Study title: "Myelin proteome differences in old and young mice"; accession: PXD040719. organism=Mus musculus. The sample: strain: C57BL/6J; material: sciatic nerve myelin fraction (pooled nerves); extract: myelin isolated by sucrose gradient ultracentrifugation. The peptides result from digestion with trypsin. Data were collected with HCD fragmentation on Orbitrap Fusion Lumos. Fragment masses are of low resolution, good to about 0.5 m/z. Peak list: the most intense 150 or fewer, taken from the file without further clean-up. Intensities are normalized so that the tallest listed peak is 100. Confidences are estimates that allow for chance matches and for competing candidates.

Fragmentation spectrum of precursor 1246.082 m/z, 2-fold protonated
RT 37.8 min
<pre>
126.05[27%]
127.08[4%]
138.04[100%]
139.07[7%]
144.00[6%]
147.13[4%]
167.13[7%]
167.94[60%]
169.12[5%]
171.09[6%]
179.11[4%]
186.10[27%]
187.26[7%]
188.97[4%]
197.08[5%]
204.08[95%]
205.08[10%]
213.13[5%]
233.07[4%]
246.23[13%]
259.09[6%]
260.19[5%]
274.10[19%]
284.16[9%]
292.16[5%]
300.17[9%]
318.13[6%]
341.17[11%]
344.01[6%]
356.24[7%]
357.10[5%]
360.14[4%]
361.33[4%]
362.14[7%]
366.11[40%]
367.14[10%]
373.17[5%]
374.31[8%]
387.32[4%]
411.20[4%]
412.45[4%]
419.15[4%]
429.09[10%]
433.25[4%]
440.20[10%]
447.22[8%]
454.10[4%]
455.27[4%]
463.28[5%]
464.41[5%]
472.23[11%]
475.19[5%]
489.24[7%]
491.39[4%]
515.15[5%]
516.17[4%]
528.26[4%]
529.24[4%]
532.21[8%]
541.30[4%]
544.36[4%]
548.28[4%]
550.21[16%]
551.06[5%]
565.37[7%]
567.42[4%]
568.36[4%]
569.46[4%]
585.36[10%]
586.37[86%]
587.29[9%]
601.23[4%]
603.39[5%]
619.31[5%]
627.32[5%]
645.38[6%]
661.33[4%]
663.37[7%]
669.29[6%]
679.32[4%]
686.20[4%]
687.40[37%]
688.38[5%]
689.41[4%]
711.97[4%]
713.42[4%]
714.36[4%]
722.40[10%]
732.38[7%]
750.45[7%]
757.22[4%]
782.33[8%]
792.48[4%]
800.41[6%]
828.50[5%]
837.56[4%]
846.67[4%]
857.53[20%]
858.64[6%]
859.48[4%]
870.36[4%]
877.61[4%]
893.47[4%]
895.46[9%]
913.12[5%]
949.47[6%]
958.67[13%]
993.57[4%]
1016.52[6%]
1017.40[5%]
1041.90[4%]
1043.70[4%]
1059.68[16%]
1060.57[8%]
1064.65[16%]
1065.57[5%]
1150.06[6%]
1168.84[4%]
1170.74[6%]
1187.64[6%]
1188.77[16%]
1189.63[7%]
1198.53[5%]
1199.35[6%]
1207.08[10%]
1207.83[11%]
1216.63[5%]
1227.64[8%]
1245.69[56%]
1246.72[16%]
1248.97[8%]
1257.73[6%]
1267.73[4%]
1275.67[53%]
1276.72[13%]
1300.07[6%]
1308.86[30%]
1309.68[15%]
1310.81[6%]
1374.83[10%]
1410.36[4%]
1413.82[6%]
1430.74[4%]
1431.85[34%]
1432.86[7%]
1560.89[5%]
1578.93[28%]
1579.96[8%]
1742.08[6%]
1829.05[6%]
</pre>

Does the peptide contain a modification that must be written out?
No reportable modification.

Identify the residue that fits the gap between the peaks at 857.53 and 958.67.
The observed gap, 101.14, agrees with the residue mass of threonine (T), 101.05.

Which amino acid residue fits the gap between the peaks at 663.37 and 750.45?
The residue matching the gap of 87.08 is serine (S), residue mass 87.03.

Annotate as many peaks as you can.
y1+	147.13
y2+	246.23
y3+	374.31
y4+	489.24
y5+	586.37
y6+	687.40
y8+	857.53
y9+	958.67
y10+	1059.68
y11+	1188.77
y12+	1275.67
y13+	1374.83
y14+	1431.85
y15+	1578.93
y17+	1829.05
b3+	318.13
b4+	447.22
b5+	550.21
b6+	663.37
b7+	750.45
b11+	1216.63
y3-H2O+	356.24
y4-NH3+	472.23
y11-H2O+	1170.74
y12-H2O+	1257.73
y14-H2O+	1413.82
y15-H2O+	1560.89
b2-H2O+	171.09
b3-H2O+	300.17
b4-H2O+	429.09
b5-H2O+	532.21
b6-H2O+	645.38
b7-H2O+	732.38
b8-H2O+	895.46
b11-H2O+	1198.53
a4+	419.15
a7+	722.40
b5+ 13C	551.06
y5+ 13C	587.29
y6+ 13C	688.38
y8+ 13C	858.64
y11+ 13C	1189.63
y12+ 13C	1276.72
y14+ 13C	1432.86
y15+ 13C	1579.96

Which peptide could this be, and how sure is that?
- STEECLSYFGVSETTGLTPDQVK, probability 0.99

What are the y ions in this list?
y1, y2, y3, y4, y5, y6, y8, y9, y10, y11, y12, y13, y14, y15 and y17.

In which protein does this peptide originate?
Sarcoplasmic/endoplasmic reticulum calcium ATPase 1 (Atp2a1, Q8R429), residues 8 to 30.

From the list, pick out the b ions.
b3, b4, b5, b6, b7 and b11.

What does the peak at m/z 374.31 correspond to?
The ion observed at m/z 374.31 is y3+. It represents the last 3 residues (QVK), charge 1+.